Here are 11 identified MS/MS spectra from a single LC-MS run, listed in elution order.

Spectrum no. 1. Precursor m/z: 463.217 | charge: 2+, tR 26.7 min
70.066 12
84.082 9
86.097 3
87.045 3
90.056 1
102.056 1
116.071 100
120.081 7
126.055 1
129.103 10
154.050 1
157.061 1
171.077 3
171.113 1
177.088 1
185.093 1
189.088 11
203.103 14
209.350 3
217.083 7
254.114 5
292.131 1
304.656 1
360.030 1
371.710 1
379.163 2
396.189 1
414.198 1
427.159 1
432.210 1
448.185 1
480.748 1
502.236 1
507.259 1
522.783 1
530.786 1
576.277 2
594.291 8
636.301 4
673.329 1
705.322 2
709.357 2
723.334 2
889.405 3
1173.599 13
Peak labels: 116.07 [y1+], 203.10 [y2+], 709.36 [y7+], 217.08 [b2+], 432.21 [b4+], 636.30 [b6+], 723.33 [b7+], 185.09 [y2-H2O+], 414.20 [b4-H2O+], 705.32 [b7-H2O+], 189.09 [a2+], 292.13 [int. SGF], 379.16 [int. SGFS], 70.07 [imm P], 84.08 [imm K-NH3], 102.06 [imm E], 120.08 [imm F]
Interpretation: SEKSGFSSP (prob. 99%)
Molecular formula: C39H60N10O16 | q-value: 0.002

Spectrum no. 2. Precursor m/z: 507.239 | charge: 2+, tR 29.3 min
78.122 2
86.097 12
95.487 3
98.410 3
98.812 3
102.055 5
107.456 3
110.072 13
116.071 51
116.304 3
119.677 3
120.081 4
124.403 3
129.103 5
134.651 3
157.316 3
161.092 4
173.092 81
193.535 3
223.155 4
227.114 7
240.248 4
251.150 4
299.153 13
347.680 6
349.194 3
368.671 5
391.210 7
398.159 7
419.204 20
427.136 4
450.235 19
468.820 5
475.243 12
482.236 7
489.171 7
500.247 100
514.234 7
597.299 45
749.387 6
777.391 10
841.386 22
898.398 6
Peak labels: 116.07 [y1+], 173.09 [y2+], 514.23 [y5+], 500.25 [b4+], 597.30 [b5+], 299.15 [b5++], 347.68 [b6++], 841.39 [b7+], 450.24 [y5-CH4SO+], 482.24 [b4-H2O+], 777.39 [b7-CH4SO+], 475.24 [precursor-CH4SO++], 102.06 [imm E]
Interpretation: REVDPPM(ox)GP (prob. 99%)
Molecular formula: C42H68N12O15S | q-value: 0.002

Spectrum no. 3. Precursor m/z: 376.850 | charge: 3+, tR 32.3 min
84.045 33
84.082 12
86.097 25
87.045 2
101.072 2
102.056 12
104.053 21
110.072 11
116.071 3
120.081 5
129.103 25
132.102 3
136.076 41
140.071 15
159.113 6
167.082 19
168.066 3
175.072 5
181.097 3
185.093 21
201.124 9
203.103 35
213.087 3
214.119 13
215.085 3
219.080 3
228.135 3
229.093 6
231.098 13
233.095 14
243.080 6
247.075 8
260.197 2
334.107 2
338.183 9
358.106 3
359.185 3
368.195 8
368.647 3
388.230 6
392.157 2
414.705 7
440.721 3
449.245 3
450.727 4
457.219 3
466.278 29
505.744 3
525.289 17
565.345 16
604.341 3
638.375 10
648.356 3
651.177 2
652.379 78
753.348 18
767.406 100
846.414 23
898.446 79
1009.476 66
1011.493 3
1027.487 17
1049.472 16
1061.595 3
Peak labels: 338.18 [y2+], 466.28 [y3+], 565.35 [y4+], 652.38 [y5+], 767.41 [y6+], 898.45 [y7+], 1027.49 [y8+], 231.10 [b2+], 440.72 [y7-H2O++], 1009.48 [y8-H2O+], 213.09 [b2-H2O+], 203.10 [a2+], 219.08 [int. MD-CO], 247.08 [int. MD], 334.11 [int. MDS], 84.05 [imm E-H2O], 84.08 [imm K-NH3], 102.06 [imm E], 104.05 [imm M], 136.08 [imm Y]
Interpretation: TEMDSVKRY (prob. 99%)
Molecular formula: C47H77N13O17S | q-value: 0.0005

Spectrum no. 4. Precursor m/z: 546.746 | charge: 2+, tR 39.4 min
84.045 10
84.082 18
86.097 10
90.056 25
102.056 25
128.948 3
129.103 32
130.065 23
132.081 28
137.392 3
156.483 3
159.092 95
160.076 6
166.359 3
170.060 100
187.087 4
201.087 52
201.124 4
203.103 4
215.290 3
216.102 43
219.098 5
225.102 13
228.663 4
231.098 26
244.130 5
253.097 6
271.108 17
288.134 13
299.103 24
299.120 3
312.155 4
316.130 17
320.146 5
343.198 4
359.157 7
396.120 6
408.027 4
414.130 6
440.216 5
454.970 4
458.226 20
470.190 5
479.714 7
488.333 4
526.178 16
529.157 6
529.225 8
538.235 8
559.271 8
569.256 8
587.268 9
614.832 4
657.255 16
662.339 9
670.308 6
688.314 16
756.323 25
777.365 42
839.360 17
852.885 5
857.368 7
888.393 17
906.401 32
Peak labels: 90.06 [y1+], 219.10 [y2+], 320.15 [y3+], 662.34 [y6+], 777.37 [y7+], 906.40 [y8+], 316.13 [b2+], 201.09 [y2-H2O+], 888.39 [y8-H2O+], 657.26 [b5-NH3+], 756.32 [b6-NH3+], 857.37 [b7-NH3+], 288.13 [a2+], 538.24 [precursor-NH3++], 343.20 [int. DKV], 359.16 [int. DDK], 458.23 [int. DDKV], 84.05 [imm E-H2O], 84.08 [imm K-NH3], 102.06 [imm E], 159.09 [imm W]
Interpretation: WEDDKVTEA (prob. 99%)
Molecular formula: C47H69N11O19 | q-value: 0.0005

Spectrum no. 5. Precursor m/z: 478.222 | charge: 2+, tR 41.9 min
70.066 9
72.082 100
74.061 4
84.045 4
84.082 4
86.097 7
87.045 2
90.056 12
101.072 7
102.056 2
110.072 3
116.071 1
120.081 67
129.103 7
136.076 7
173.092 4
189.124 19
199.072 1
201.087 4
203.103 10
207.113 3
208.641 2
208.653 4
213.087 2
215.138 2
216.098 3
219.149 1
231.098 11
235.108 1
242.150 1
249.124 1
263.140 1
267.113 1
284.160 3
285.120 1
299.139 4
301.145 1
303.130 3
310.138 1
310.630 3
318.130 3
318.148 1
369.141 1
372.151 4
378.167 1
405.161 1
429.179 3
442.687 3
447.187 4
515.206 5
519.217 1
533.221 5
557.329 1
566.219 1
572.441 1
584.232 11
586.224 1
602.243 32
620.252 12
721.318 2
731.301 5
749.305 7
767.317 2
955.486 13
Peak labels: 90.06 [y1+], 189.12 [y2+], 231.10 [b2+], 318.13 [b3+], 405.16 [b4+], 533.22 [b5+], 620.25 [b6+], 767.32 [b7+], 213.09 [b2-H2O+], 515.21 [b5-H2O+], 602.24 [b6-H2O+], 749.31 [b7-H2O+], 74.06 [a1+], 203.10 [a2+], 207.11 [int. SF-CO], 216.10 [int. SQ], 235.11 [int. SF], 285.12 [int. SSQ-H2O], 303.13 [int. SSQ], 72.08 [imm V], 84.05 [imm E-H2O], 101.07 [imm Q], 102.06 [imm E], 120.08 [imm F]
Interpretation: TESSQSFVA (prob. 99%)
Molecular formula: C40H62N10O17 | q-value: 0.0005

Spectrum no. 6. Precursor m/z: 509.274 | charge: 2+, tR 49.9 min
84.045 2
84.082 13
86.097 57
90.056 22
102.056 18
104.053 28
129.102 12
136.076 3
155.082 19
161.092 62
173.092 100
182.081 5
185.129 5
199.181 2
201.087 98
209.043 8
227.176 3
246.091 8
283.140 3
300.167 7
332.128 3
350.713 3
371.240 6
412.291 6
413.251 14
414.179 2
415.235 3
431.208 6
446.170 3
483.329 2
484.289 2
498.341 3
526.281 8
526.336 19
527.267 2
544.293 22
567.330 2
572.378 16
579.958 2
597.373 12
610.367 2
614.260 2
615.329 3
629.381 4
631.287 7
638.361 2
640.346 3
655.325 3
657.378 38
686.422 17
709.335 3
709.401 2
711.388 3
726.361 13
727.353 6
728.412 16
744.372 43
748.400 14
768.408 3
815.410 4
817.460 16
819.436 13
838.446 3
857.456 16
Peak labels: 90.06 [y1+], 161.09 [y2+], 572.38 [y6+], 686.42 [y7+], 817.46 [y8+], 201.09 [b2+], 332.13 [b3+], 446.17 [b4+], 631.29 [b6+], 744.37 [b7+], 857.46 [b8+], 614.26 [b6-NH3+], 726.36 [b7-H2O+], 173.09 [a2+], 185.13 [int. IA], 199.18 [int. LI-CO], 227.18 [int. LI], 246.09 [int. MN], 300.17 [int. NGK], 412.29 [int. GKLI], 413.25 [int. NGKL], 431.21 [int. MNGK], 84.05 [imm E-H2O], 84.08 [imm K-NH3], 86.10 [imm L/I], 102.06 [imm E], 104.05 [imm M]
Interpretation: AEMNGKLIAA (prob. 99%)
Molecular formula: C43H76N12O14S | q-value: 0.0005

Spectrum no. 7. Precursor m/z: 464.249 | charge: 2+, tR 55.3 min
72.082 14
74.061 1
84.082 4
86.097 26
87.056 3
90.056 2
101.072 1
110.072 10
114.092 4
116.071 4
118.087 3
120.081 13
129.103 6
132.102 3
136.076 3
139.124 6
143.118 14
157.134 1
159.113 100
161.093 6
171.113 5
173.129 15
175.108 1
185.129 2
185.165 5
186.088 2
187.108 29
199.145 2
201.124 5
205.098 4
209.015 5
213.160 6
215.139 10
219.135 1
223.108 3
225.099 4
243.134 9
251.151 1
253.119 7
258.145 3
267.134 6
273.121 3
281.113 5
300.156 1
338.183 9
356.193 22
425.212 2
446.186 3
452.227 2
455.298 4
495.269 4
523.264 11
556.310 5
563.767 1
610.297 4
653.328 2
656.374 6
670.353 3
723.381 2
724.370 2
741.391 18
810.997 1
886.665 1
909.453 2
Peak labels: 132.10 [y1+], 219.14 [y2+], 356.19 [y3+], 556.31 [y5+], 670.35 [y6+], 741.39 [y7+], 187.11 [b2+], 258.15 [b3+], 114.09 [y1-H2O+], 201.12 [y2-H2O+], 338.18 [y3-H2O+], 653.33 [y6-NH3+], 723.38 [y7-H2O+], 724.37 [y7-NH3+], 159.11 [a2+], 143.12 [int. VA-CO], 171.11 [int. VA], 186.09 [int. AN], 225.10 [int. HS], 251.15 [int. IH], 273.12 [int. ANS], 425.21 [int. SIHS], 452.23 [int. NSIH], 72.08 [imm V], 86.10 [imm L/I], 87.06 [imm N], 110.07 [imm H]
Interpretation: SVANSIHSL (prob. 99%)
Molecular formula: C39H66N12O14 | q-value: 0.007

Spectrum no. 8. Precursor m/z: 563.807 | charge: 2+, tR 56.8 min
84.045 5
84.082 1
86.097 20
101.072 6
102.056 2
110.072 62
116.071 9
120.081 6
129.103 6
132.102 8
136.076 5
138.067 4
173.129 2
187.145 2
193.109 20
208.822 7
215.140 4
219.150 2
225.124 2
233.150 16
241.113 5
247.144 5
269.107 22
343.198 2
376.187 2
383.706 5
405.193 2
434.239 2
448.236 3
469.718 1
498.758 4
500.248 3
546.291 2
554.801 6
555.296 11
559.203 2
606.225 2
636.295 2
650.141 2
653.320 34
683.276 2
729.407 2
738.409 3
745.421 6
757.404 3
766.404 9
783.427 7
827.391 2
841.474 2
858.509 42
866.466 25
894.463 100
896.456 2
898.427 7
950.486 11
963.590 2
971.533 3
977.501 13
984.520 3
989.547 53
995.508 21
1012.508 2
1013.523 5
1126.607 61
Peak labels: 132.10 [y1+], 233.15 [y2+], 745.42 [y6+], 858.51 [y7+], 989.55 [y8+], 269.11 [b2+], 653.32 [b5+], 766.40 [b6+], 383.71 [b6++], 894.46 [b7+], 995.51 [b8+], 215.14 [y2-H2O+], 343.20 [y3-H2O+], 841.47 [y7-NH3+], 971.53 [y8-H2O+], 636.30 [b5-NH3+], 977.50 [b8-H2O+], 241.11 [a2+], 738.41 [a6+], 866.47 [a7+], 554.80 [precursor-H2O++], 555.30 [precursor-NH3++], 1126.61 [precursor+], 84.05 [imm Q-NH3], 86.10 [imm L/I], 101.07 [imm Q], 110.07 [imm H]
Interpretation: HMIRDIQTL (prob. 99%)
Molecular formula: C48H83N15O14S | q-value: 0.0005

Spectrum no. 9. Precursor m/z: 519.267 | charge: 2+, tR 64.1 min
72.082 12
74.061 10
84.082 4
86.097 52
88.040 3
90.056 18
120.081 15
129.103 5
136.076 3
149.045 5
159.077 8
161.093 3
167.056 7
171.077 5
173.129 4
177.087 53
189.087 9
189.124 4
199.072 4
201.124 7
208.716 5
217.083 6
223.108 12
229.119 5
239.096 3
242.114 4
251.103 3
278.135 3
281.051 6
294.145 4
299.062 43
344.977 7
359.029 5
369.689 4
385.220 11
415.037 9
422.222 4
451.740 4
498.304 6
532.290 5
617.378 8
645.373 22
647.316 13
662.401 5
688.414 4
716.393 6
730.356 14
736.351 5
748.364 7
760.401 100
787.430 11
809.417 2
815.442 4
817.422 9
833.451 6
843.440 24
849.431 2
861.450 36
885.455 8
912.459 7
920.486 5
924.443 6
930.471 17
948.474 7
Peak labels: 90.06 [y1+], 177.09 [y2+], 278.14 [y3+], 809.42 [y7+], 924.44 [y8+], 229.12 [b2+], 385.22 [b3+], 498.30 [b4+], 645.37 [b5+], 760.40 [b6+], 861.45 [b7+], 948.47 [b8+], 159.08 [y2-H2O+], 843.44 [b7-H2O+], 422.22 [b7-H2O++], 930.47 [b8-H2O+], 201.12 [a2+], 617.38 [a5+], 833.45 [a7+], 920.49 [a8+], 161.09 [int. TS-CO], 171.08 [int. TS-H2O], 189.09 [int. TS], 199.07 [int. DT-H2O], 217.08 [int. DT], 532.29 [int. DRLF], 74.06 [imm T], 86.10 [imm L/I], 88.04 [imm D], 120.08 [imm F]
Interpretation: IDRLFDTSA (prob. 99%)
Molecular formula: C45H72N12O16 | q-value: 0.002

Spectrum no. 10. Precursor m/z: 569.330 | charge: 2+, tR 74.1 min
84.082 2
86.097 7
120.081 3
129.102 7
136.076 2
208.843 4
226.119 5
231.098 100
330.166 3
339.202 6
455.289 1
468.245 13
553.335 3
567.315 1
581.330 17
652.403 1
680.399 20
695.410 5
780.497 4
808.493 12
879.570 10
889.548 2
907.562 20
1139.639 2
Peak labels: 680.40 [y6+], 808.49 [y7+], 907.56 [y8+], 231.10 [b2+], 330.17 [b3+], 889.55 [y8-H2O+], 84.08 [imm K-NH3], 86.10 [imm L/I], 136.08 [imm Y]
Interpretation: TEVKGKLYSI (prob. 90%)
Molecular formula: C52H88N12O16 | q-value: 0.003

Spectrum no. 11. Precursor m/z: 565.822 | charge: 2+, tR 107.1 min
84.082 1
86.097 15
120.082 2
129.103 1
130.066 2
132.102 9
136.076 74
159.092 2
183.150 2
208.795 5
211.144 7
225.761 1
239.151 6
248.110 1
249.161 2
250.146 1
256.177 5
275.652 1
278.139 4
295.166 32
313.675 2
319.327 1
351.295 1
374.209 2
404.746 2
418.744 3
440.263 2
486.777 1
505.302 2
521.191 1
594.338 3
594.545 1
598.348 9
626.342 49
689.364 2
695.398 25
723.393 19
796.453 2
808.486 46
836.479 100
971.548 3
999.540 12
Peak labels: 132.10 [y1+], 295.17 [y2+], 505.30 [y4+], 256.18 [b2+], 440.26 [b4+], 626.34 [b5+], 313.68 [b5++], 723.39 [b6+], 836.48 [b7+], 418.74 [b7++], 999.54 [b8+], 239.15 [b2-NH3+], 598.35 [a5+], 695.40 [a6+], 808.49 [a7+], 971.55 [a8+], 183.15 [int. PL-CO], 211.14 [int. PL], 374.21 [int. PLY], 86.10 [imm L/I], 136.08 [imm Y], 159.09 [imm W]
Interpretation: VRPSWPLYL (prob. 99%)
Molecular formula: C56H83N13O12 | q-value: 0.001

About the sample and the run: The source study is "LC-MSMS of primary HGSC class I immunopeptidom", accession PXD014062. Sample source (organism): Homo sapiens. The sample: material: ovarian tumor tissue; clinical group: high-grade serous ovarian carcinoma; extract: MHC class I immunoprecipitated peptides (W6/32). Undigested sample; no protease applied. The peptides were measured on Q Exactive HF.